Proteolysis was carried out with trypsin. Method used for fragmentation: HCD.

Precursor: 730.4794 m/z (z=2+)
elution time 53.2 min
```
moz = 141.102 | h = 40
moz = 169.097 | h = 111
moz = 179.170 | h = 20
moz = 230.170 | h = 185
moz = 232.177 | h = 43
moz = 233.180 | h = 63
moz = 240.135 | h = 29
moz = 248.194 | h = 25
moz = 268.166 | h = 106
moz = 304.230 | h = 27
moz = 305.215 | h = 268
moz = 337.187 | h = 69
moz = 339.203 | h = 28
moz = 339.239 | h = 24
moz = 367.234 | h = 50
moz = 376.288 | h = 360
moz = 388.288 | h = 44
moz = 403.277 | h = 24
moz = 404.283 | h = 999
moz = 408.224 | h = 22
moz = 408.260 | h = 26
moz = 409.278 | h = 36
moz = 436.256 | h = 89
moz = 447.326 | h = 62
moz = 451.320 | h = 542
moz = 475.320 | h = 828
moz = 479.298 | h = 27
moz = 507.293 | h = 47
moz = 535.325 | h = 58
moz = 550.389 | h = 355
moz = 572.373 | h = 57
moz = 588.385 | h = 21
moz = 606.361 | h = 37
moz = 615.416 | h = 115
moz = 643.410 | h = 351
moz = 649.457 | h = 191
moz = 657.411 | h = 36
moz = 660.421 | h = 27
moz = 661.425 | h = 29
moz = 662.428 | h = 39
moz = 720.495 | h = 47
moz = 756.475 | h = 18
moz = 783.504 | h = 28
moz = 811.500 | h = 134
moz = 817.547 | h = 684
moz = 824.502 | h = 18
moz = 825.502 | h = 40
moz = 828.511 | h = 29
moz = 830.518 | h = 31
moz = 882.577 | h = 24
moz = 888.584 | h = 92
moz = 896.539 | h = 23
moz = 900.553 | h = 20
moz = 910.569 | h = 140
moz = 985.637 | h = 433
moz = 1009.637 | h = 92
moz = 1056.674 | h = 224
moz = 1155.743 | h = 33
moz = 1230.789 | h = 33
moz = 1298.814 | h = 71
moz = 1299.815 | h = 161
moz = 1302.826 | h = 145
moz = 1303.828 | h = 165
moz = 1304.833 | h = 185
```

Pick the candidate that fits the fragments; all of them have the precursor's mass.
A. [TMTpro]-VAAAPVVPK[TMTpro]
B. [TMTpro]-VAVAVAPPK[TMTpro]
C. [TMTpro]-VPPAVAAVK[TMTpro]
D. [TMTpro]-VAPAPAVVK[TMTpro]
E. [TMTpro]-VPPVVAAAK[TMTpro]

[TMTpro]-VAPAPAVVK[TMTpro], candidate D. Matched b and y ions: 6 for A, 6 for B, 6 for C, 16 for D and 4 for E.

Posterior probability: 0.99
Assignments:
404.283: b1
475.320: b2
817.547: y5
451.320: y1
985.637: y7
376.288: a1
550.389: y2
643.410: b4
305.215: cleaved tag
1056.674: y8
649.457: y3
910.569: b7
811.500: b6
615.416: a4
169.097: internal-AP
268.166: internal-PAV
888.584: y6
1009.637: b8
436.256: internal-PAPAV
337.187: internal-APAP
447.326: a2
535.325: internal-PAPAVV
572.373: b3
367.234: internal-PAVV
720.495: y4
141.102: internal-AP-CO
409.278: y5 2+
240.135: internal-APA
783.504: a6
339.203: internal-APAV
882.577: a7